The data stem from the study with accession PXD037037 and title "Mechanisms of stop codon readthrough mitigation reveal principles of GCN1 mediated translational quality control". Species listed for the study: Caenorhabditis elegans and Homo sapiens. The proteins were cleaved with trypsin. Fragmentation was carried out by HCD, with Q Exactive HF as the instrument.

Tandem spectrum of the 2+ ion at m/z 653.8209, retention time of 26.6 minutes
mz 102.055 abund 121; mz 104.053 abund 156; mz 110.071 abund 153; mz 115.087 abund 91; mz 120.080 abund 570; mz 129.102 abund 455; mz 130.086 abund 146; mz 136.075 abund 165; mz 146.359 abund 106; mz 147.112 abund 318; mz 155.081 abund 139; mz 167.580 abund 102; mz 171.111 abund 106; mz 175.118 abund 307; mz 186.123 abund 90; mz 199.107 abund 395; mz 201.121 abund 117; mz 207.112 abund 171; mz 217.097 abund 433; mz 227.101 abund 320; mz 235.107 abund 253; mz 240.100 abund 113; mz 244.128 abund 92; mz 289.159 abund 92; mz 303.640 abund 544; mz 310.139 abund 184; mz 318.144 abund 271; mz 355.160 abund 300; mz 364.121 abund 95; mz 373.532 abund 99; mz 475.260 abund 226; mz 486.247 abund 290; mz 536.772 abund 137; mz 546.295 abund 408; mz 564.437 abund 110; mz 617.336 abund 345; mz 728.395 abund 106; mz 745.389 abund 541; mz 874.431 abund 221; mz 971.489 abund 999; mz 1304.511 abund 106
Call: FSTPEQAAK[+58.0055]NR, probability 0.75
Observed mass: 1305.627 Da
Interpreted peaks: 175.118 y1, 289.159 y2, 475.260 y3, 546.295 y4, 617.336 y5, 745.389 y6, 874.431 y7, 971.489 y8, 486.247 y8++, 536.772 y9++, 235.107 b2, 217.097 b2-H2O, 318.144 b3-H2O, 207.112 a2, 171.111 internal TP-CO, 199.107 internal TP, 227.101 internal PE, 355.160 internal PEQ, 102.055 E immonium, 120.080 F immonium